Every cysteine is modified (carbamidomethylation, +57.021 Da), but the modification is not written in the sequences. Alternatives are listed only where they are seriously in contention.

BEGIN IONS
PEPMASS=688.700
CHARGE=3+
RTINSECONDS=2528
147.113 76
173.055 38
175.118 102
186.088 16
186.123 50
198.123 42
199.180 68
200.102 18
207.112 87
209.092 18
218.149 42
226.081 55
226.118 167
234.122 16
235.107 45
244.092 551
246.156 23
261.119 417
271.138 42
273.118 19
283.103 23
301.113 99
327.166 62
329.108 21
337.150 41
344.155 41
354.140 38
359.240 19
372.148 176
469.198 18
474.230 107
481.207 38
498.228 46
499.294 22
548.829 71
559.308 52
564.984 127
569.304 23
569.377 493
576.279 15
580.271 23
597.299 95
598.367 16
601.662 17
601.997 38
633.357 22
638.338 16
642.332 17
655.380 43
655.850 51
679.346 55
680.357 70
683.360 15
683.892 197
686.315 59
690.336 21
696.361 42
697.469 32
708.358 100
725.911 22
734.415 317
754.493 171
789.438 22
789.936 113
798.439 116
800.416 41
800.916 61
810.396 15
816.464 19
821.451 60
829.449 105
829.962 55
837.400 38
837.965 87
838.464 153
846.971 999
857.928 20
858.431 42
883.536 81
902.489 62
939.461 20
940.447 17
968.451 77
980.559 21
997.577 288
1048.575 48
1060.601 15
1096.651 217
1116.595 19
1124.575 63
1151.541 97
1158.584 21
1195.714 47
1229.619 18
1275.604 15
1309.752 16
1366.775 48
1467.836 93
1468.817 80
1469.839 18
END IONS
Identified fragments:
m/z 175.118: y1
m/z 246.156: y2
m/z 359.240: y3
m/z 569.377: y5
m/z 697.469: y6
m/z 754.493: y7
m/z 883.536: y8
m/z 997.577: y9
m/z 499.294: y9²⁺
m/z 1096.651: y10
m/z 548.829: y10²⁺
m/z 1195.714: y11
m/z 598.367: y11²⁺
m/z 1309.752: y12
m/z 655.380: y12²⁺
m/z 1366.775: y13
m/z 683.892: y13²⁺
m/z 1467.836: y14
m/z 734.415: y14²⁺
m/z 798.439: y15²⁺
m/z 846.971: y16²⁺
m/z 244.092: b3
m/z 372.148: b4
m/z 469.198: b5
m/z 968.451: b10
m/z 980.559: y9-NH3
m/z 725.911: y14-NH3²⁺
m/z 789.438: y15-H2O²⁺
m/z 789.936: y15-NH3²⁺
m/z 837.965: y16-H2O²⁺
m/z 838.464: y16-NH3²⁺
m/z 902.489: y17-NH3²⁺
m/z 226.081: b3-H2O
m/z 354.140: b4-H2O
m/z 344.155: a4
m/z 940.447: a10
m/z 173.055: GD internal
m/z 186.123: GK internal
m/z 198.123: QP-CO internal
m/z 226.118: QP internal
m/z 271.138: GNV internal
m/z 273.118: TGN internal
m/z 301.113: GDQ internal
m/z 327.166: PQT internal
m/z 498.228: PQTGN internal
m/z 597.299: PQTGNV internal
Peptide: AGDQPQTGNVVNEGKPLLAR (high, 99%)
PTMs: none; Calculated mass: 2063.0760 Da; Cleavages seen: 16 of 19; Protein: mRNA-decapping enzyme C-terminal domain-containing protein (100116777, A0A7M7QXZ6); Precursor neutral mass: 2063.078 Da

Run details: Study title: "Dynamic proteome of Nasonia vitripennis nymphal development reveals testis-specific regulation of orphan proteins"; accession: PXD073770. The analysed material came from Nasonia vitripennis. Proteins were cut into peptides with trypsin. MS used: Q Exactive HF.